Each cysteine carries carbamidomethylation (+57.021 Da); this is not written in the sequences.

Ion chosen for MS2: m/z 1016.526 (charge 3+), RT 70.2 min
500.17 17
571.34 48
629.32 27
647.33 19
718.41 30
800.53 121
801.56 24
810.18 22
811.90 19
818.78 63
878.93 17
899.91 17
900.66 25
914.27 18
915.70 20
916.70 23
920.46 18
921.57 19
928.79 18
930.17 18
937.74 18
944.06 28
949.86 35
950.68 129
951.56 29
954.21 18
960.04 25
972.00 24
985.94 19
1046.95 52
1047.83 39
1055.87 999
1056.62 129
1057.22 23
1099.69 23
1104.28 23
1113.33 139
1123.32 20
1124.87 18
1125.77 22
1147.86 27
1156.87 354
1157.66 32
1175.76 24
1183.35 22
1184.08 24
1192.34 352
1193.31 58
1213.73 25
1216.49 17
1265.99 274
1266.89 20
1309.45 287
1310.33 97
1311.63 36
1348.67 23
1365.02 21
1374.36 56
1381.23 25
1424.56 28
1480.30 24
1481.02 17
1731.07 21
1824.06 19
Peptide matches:
1. EATESFASDPITYRPVAIALDTKGPEIR (confidence 99%)
Modifications: none; Molecular formula: C135H215N35O45; Calculated monoisotopic mass: 3046.5611 Da; Matched intensity: 68%; Bonds covered: 12 of 27; Neutral mass: 3046.556 Da
Matched peaks: 571.34 -> y5, 800.53 -> y7, 1099.69 -> y10, 818.78 -> y15++, 950.68 -> y17++, 1055.87 -> y19++, 1113.33 -> y20++, 1156.87 -> y21++, 1192.34 -> y22++, 1265.99 -> y23++, 1309.45 -> y24++, 1424.56 -> y26++, 1104.28 -> y20-H2O++, 718.41 -> b7-H2O, 801.56 -> y7 iso1

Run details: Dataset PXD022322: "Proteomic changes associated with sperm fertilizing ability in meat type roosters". Species: Gallus gallus. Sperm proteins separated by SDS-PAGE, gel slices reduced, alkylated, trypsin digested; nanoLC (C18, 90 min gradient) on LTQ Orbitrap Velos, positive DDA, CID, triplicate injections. Recorded for this sample: material: spermatozoa. The enzyme used for digestion was trypsin. Measurements were performed with LTQ Orbitrap Velos as the instrument. Fragments were measured at unit resolution, so match them within 0.5 m/z.